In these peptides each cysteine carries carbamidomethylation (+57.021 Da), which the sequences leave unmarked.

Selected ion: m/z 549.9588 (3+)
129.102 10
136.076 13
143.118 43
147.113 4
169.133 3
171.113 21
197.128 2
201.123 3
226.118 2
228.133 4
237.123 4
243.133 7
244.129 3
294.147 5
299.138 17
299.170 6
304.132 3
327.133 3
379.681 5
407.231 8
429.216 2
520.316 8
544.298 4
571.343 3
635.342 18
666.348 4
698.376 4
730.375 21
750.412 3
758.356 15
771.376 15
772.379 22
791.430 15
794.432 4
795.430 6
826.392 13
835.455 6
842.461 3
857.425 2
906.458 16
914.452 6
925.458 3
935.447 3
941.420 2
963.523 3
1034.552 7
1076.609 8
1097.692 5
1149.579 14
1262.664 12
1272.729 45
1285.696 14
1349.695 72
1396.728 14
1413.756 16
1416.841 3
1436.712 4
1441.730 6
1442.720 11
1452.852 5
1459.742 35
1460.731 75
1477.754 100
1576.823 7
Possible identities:
* AVQSLDKN(deam)GVDLLM(ox)K	confident, 99%
Chemical formula: C70H122N18O25S
Theoretical neutral mass: 1646.8549 Da
Error: -0.2 ppm
Intensity explained: 67%
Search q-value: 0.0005
Organism: Mus musculus
Observed mass: 1646.855 Da
Fragment matches: 129.102 y1-H2O+, 143.118 a2+, 147.113 y1+, 171.113 b2+, 201.123 internal SL, 228.133 internal VQ, 244.129 internal DK, 294.147 y2+, 299.170 b3+, 407.231 y3+, 429.216 b8++, 520.316 y4+, 571.343 y5-CH4SO+, 635.342 y5+, 666.348 y12-H2O++, 730.375 y13-H2O++, 791.430 y7+, 842.461 y8-CH4SO+, 906.458 y8+, 914.452 b9+, 1034.552 y9+, 1149.579 y10+, 1262.664 y11+, 1285.696 y12-CH4SO+, 1349.695 y12+, 1413.756 y13-CH4SO+, 1459.742 y13-H2O+, 1460.731 y13-NH3+, 1477.754 y13+, 1576.823 y14+

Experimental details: organism=Mus musculus. Sample details: material: CD4+ effector T cells; extract: Strep-Tactin affinity purification of PD-1 complexes. Digestion of the proteins employed trypsin. These spectra were measured on Orbitrap Fusion Lumos. Multiply charged fragments may be listed at their singly charged m/z, since the data were charge-deconvoluted.